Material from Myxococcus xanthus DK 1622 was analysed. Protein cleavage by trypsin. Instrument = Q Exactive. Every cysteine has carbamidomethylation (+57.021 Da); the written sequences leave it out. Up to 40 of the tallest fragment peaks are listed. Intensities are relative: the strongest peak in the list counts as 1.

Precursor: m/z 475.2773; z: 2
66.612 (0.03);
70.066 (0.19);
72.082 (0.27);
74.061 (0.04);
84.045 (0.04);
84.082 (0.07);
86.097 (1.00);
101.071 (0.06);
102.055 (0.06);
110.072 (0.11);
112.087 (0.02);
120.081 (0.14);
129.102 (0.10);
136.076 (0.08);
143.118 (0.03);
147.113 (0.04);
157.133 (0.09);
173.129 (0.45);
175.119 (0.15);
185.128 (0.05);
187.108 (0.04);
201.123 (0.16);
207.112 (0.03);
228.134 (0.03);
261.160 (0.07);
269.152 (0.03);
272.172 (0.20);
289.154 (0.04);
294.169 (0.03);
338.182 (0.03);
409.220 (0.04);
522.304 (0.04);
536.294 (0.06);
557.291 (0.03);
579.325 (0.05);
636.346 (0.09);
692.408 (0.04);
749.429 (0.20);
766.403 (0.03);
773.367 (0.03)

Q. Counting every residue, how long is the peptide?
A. Residue count: 8.

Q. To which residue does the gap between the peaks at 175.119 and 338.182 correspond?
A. The spacing comes out at 163.063. That corresponds to tyrosine (Y), residue mass 163.063.

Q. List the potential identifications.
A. TVLNLAYR (confident)

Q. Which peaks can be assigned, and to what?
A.
86.097  Imm-L/I
173.129  a2
72.082  Imm-V
749.429  y6
201.123  b2
175.119  y1
157.133  int. LA-28
636.346  y5
136.076  Imm-Y
185.128  int. LA
74.061  a1
409.220  y3
522.304  y4
228.134  int. LN
338.182  y2
112.087  Imm-R-17

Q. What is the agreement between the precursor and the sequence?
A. Theoretical m/z 475.2769; mass error +0.8 ppm.

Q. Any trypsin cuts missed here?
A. It has none.

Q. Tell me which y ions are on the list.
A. y1, y2, y3, y4, y5 and y6.

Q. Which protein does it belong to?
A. Acetyltransferase, GNAT family (MXAN_4010, Q1D583), residues 98 to 105.